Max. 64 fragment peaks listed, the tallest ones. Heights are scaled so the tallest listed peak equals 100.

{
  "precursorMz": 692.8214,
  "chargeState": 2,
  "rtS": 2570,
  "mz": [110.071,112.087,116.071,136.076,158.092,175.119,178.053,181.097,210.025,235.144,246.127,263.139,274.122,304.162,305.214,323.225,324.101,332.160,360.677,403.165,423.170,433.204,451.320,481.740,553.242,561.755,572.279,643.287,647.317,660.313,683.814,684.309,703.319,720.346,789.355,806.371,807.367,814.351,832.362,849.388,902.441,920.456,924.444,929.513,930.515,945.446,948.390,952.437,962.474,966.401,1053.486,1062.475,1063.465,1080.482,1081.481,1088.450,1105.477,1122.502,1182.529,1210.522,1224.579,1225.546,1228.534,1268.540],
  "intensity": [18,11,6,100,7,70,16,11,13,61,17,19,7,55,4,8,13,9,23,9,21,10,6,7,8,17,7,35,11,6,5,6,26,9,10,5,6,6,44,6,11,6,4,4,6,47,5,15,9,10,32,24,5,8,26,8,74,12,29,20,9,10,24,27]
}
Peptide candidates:
1. VYC[+57.0215]LEMREER (0.99)
PTMs: carbamidomethylation on C3
Chemical formula: C57H93N17O19S2
Theoretical neutral mass: 1383.6275 Da
Precursor error: +0.5 ppm
Intensity explained: 77%
Bonds covered: 8 of 9
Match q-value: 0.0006
Protein match: Mitofusin-2 (Mfn2, Q80U63)
Residues: 388-397
Protein's organism: Mus musculus
Measured neutral mass: 1383.628 Da
Annotated peaks: 136.076 -> imm Y | 1105.477 -> y8-NH3 | 175.119 -> y1 | 235.144 -> a2 | 304.162 -> y2 | 945.446 -> y7-NH3 | 832.362 -> y6-NH3 | 643.287 -> y9++ | 1053.486 -> a8 | 1182.529 -> a9 | 1268.540 -> y9-NH3 | 1081.481 -> b8 | 703.319 -> y5-NH3 | 360.677 -> y5++ | 423.170 -> b3 | 1210.522 -> b9 | 263.139 -> b2 | 246.127 -> int C[+57.0215]L-CO | 561.755 -> y8++ | 952.437 -> b7 | 324.101 -> int YC[+57.0215] | 1122.502 -> y8 | 112.087 -> imm R-NH3 | 433.204 -> y3 | 403.165 -> int C[+57.0215]LE | 720.346 -> y5 | 962.474 -> y7 | 553.242 -> y8-NH3++ | 274.122 -> int C[+57.0215]L | 572.279 -> y4-NH3 | 158.092 -> y1-NH3 | 481.740 -> y7++ | 684.309 -> parent-NH3++ | 849.388 -> y6 | 683.814 -> parent-H2O++ | 1063.465 -> b8-H2O | 924.444 -> a7

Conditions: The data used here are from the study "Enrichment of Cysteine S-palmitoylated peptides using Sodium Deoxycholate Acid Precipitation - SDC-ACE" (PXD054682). The study covers Acyrthosiphon pisum and Mus musculus. Digestion of the proteins employed trypsin. Fragmentation | HCD.